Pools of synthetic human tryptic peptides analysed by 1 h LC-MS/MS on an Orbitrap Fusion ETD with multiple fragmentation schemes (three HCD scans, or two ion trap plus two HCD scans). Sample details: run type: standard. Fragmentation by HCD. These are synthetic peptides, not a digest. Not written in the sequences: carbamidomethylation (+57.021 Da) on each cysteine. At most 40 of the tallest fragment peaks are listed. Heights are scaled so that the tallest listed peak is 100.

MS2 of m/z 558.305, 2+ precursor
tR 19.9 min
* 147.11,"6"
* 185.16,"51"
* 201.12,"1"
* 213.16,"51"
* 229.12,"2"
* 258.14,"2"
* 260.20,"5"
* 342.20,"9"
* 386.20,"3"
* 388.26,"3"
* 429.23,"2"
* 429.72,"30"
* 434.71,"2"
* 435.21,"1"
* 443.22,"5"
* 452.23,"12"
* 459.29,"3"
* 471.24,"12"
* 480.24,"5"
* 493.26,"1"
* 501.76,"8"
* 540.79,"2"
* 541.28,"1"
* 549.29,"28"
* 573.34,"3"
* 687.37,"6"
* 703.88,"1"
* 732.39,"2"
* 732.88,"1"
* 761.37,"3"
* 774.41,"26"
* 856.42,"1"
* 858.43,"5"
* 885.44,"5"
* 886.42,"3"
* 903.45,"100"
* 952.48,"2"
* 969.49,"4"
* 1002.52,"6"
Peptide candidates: {"LVESNNAQIK": 0.99}
PTMs: none
Formula: C47H82N14O17
Calculated monoisotopic mass: 1114.5982 Da
Measured neutral mass: 1114.595 Da
Stretches of unproven order: none
Peak assignments: 147.11 y1 | 185.16 a2 | 201.12 internal VE-CO | 213.16 b2 | 229.12 internal VE | 260.20 y2 | 342.20 b3 | 388.26 y3 | 429.23 b4 | 443.22 y8-H2O++ | 452.23 y8++ | 459.29 y4 | 493.26 y9-NH3++ | 501.76 y9++ | 573.34 y5 | 687.37 y6 | 774.41 y7 | 856.42 b8 | 885.44 y8-H2O | 886.42 y8-NH3 | 903.45 y8 | 952.48 b9-NH3 | 969.49 b9 | 1002.52 y9